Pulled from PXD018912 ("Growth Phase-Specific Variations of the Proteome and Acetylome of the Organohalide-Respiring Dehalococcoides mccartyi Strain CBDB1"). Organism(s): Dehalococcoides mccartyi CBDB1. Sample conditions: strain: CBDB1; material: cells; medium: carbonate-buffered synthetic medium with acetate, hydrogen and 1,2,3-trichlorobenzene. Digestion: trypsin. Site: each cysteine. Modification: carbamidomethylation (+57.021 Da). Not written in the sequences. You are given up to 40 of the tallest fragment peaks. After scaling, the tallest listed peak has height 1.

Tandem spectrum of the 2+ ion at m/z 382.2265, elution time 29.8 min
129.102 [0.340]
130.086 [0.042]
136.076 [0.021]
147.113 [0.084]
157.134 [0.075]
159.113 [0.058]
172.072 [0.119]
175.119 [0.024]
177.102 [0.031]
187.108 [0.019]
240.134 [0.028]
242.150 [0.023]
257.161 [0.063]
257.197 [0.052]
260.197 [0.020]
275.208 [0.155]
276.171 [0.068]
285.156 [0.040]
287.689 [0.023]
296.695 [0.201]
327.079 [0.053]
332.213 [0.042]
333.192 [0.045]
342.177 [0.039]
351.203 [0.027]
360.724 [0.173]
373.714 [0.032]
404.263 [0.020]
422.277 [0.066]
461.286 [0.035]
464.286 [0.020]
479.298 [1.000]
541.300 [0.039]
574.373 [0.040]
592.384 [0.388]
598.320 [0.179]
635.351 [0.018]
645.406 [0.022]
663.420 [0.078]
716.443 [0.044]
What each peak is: 147.113 [y1] | 275.208 [y2] | 422.277 [y3] | 479.298 [y4] | 592.384 [y5] | 296.695 [y5++] | 663.420 [y6] | 332.213 [y6++] | 172.072 [b2] | 285.156 [b3] | 342.177 [b4] | 129.102 [y1-H2O] | 130.086 [y1-NH3] | 257.197 [y2-H2O] | 461.286 [y4-H2O] | 257.161 [a3] | 373.714 [precursor-NH3++] | 242.150 [internal AIG] | 276.171 [internal FK] | 333.192 [internal GFK]
Candidates:
1. [+43.0058]-GAIGFKK, 0.90
Formula: C35H58N10O9; Theoretical neutral mass: 762.4388 Da; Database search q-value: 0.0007; Protein: Preprotein translocase, YajC subunit (yajC, A0A916KN13); Protein positions: 80-86; Organism: Dehalococcoides mccartyi; Neutral mass: 762.438 Da